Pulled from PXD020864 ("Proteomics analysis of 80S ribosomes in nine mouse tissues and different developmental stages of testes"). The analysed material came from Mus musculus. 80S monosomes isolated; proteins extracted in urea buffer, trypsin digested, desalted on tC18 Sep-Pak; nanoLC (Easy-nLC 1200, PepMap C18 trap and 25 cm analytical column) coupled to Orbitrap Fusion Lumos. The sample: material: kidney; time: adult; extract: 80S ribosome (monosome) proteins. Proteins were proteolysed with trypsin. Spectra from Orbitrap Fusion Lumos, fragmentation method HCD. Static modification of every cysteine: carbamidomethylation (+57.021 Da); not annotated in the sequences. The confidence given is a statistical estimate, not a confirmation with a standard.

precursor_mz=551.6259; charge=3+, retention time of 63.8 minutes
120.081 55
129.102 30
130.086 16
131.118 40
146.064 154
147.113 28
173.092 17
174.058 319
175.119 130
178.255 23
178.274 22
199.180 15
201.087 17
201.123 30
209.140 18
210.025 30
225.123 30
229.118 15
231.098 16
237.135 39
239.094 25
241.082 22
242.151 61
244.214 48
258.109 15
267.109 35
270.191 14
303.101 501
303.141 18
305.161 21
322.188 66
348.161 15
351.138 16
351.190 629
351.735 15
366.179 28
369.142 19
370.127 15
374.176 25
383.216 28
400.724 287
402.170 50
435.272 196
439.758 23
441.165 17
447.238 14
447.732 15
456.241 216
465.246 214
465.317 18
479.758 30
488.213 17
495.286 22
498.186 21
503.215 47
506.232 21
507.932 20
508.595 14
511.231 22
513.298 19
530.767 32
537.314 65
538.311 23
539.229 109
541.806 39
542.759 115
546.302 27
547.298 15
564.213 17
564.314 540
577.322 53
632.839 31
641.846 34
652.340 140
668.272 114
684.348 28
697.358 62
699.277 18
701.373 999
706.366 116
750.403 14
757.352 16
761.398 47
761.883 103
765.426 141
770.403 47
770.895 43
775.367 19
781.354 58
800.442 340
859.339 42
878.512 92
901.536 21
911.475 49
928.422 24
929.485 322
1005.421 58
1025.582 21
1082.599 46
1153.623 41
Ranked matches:
1. IQEEAGFLIDSFRK, 99%
PTMs: none
Molecular formula: C75H117N19O23
Calculated monoisotopic mass: 1651.8570 Da
Mass error: -0.7 ppm
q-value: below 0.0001
Neutral mass: 1651.856 Da
Stretches of unproven order: S11-R13
Peak assignments:
ion	m/z
Imm-F	120.081
y1-H2O	129.102
y1-NH3	130.086
y1	147.113
b2-NH3	225.123
b2	242.151
y6^2	383.216
y7^2	439.758
y8^2	513.298
y4	537.314
y9^2	541.806
y10^2	577.322
y11-H2O^2	632.839
y11^2	641.846
y5	652.340
y12-H2O^2	697.358
y12^2	706.366
b7-H2O	757.352
y13-H2O^2	761.398
y13-NH3^2	761.883
y6	765.426
y13^2	770.403
b7	775.367
y7	878.512
y8	1025.582
y9	1082.599
y10	1153.623